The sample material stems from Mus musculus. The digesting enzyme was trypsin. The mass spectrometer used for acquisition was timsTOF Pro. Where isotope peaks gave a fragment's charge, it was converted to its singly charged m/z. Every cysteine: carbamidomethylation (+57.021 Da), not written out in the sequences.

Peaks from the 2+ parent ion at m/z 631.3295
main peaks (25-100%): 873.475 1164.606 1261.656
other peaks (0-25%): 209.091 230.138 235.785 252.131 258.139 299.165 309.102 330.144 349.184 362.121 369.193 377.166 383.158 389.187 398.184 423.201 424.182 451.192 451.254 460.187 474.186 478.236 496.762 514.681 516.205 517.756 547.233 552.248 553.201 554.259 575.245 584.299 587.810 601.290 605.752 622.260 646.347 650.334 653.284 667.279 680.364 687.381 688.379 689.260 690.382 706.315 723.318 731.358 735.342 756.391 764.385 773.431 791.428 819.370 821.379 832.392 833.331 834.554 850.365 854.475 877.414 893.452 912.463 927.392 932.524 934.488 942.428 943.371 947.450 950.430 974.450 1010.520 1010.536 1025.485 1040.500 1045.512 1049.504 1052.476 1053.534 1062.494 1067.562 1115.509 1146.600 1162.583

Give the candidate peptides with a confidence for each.
#1 PPGHSVQDGVLR (90%)

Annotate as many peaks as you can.
252.13 is b3 | 389.19 is b4 | 478.24 is internal PGHSV | 496.76 is y9-18^2+ | 687.38 is y6 | 873.48 is y8 | 974.45 is b10 | 1010.54 is y9 | 1067.56 is y10 | 1146.60 is y11-18 | 1164.61 is y11 | 1261.66 is parent

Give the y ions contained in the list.
y6, y8, y9, y10 and y11.

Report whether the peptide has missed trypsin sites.
No, none.

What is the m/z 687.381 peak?
m/z 687.381 is y6: the last 6 residues (QDGVLR), charge 1+.

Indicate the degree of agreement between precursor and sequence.
Against the calculated m/z of 631.3360, the error is -10.3 ppm.